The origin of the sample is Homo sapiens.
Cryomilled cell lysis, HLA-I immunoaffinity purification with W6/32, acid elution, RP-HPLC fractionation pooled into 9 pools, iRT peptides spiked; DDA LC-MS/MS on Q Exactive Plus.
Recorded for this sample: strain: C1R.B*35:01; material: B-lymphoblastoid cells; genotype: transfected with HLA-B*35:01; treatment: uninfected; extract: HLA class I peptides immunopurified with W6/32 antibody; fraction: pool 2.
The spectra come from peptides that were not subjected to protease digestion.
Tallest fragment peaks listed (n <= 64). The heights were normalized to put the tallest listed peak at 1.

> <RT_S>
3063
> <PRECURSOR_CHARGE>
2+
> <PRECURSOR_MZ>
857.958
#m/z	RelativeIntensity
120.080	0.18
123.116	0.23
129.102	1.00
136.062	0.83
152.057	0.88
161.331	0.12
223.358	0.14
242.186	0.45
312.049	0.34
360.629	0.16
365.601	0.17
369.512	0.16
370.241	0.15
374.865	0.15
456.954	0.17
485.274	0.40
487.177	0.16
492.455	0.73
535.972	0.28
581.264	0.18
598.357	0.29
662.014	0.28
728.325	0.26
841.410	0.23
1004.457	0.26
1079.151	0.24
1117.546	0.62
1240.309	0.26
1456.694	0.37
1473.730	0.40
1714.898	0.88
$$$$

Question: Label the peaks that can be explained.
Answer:
  1714.898 prec+
  1117.546 y(9)+
  242.186 b(2)+
  485.274 b(4)+
  1473.730 y(12)+
  1456.694 y(12)-NH3+
  598.357 b(5)+
  728.325 y(6)+
  1004.457 y(8)+
  841.410 y(7)+
  370.241 b(3)+

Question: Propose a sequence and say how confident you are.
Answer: LKQDILYLHNSLEE (secure)